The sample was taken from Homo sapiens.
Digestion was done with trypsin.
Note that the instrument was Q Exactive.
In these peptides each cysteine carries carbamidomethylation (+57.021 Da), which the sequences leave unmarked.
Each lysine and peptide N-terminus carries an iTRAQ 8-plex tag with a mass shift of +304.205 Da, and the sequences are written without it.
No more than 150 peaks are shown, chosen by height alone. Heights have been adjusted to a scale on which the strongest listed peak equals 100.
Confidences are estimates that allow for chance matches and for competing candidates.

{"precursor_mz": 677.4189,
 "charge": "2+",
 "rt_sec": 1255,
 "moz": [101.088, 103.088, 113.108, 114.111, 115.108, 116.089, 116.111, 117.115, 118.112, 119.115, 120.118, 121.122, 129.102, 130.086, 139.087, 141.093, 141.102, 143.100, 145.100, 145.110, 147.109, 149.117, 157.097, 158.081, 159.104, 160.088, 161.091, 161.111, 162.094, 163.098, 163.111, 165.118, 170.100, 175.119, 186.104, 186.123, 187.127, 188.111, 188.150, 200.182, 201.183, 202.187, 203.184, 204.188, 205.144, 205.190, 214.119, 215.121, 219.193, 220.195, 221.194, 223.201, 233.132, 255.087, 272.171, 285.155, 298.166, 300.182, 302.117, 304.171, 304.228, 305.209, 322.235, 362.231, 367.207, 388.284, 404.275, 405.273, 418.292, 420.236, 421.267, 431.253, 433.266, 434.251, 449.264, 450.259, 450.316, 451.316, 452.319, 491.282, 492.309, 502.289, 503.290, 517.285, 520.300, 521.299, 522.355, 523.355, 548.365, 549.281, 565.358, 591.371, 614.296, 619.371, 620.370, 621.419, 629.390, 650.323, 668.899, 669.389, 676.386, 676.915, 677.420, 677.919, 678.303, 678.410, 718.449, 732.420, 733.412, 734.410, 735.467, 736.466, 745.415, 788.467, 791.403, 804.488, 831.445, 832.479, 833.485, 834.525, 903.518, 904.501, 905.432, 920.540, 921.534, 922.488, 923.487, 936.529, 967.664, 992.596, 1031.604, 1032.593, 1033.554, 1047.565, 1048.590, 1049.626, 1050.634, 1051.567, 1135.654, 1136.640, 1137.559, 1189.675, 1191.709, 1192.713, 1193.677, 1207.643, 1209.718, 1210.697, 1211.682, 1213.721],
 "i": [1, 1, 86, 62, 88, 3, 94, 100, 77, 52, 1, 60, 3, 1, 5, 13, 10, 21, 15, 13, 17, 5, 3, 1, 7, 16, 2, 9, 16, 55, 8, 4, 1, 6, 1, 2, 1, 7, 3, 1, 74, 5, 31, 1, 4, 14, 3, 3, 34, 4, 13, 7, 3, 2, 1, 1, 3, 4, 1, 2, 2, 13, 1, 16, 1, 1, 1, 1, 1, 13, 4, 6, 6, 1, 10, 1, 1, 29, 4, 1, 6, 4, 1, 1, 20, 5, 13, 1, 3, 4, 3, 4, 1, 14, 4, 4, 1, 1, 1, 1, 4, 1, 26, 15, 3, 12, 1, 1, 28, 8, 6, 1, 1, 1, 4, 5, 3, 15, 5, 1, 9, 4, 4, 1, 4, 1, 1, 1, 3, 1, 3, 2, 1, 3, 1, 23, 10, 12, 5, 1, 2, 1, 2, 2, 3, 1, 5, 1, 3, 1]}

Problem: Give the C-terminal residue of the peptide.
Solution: Lysine, K.

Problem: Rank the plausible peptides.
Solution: GSAVNVAK [0.99]

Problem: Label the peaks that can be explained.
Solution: 451.316 y1+, 522.355 y2+, 621.419 y3+, 735.467 y4+, 834.525 y5+, 992.596 y7+, 362.231 b1+, 449.264 b2+, 520.300 b3+, 619.371 b4+, 733.412 b5+, 832.479 b6+, 903.518 b7+, 431.253 b2-H2O+, 502.289 b3-H2O+, 421.267 a2+, 492.309 a3+, 591.371 a4+, 804.488 a6+, 668.899 precursor-NH3++, 677.420 precursor++, 285.155 internal AVN, 305.209 cleaved tag, 113.108 reporter ion, 114.111 reporter ion, 115.108 reporter ion, 116.111 reporter ion, 117.115 reporter ion, 118.112 reporter ion, 119.115 reporter ion, 120.118 reporter ion, 121.122 reporter ion, 452.319 y1+ M+1, 503.290 b3-H2O+ M+1, 521.299 b3+ M+1, 523.355 y2+ M+1, 620.370 b4+ M+1, 677.919 precursor++ M+1, 734.410 b5+ M+1, 736.466 y4+ M+1, 833.485 b6+ M+1

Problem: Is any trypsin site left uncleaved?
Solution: None present.

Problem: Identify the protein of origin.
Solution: Alcohol dehydrogenase 1A (ADH1A, P07327), residues 182 to 189; it is shared, with other genes numbering 1.

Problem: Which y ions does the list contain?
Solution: y1, y2, y3, y4, y5 and y7.

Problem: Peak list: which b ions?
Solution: b1, b2, b3, b4, b5, b6 and b7.